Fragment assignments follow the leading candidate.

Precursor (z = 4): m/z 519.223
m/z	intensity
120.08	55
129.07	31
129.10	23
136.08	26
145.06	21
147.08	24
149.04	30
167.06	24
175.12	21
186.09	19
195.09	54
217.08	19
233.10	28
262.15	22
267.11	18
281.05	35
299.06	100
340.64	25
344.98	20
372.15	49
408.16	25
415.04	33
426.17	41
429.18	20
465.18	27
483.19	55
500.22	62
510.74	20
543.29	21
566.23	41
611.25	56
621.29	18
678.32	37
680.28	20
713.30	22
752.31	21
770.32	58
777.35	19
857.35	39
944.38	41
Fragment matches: 621.29 = y6 | 678.32 = y7 +G | 195.09 = b2 +HG | 566.23 = b12^2+ | 217.08 = y2-17 | 136.08 = imm(Y)
Rank 1: HGSSSGSSSHYGQHGSGSRQS
Certainty: 0.60
Neutral mass: 2072.863 Da

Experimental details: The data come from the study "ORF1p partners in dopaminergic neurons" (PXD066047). The study covers Homo sapiens and Mus musculus. Lysates of differentiated neurons immunoprecipitated with antibody-coupled magnetic beads (ORF1p or IgG), on-bead trypsin/LysC digestion, C18 StageTip cleanup; nanoLC C18 50 cm, Orbitrap Exploris 480, DDA (LUHMES) or DIA (MN9D). Recorded for this sample: material: differentiated dopaminergic neurons. The peptides come from proteins digested with trypsin. Instrument used: Orbitrap Exploris 480. Fragmentation used: HCD.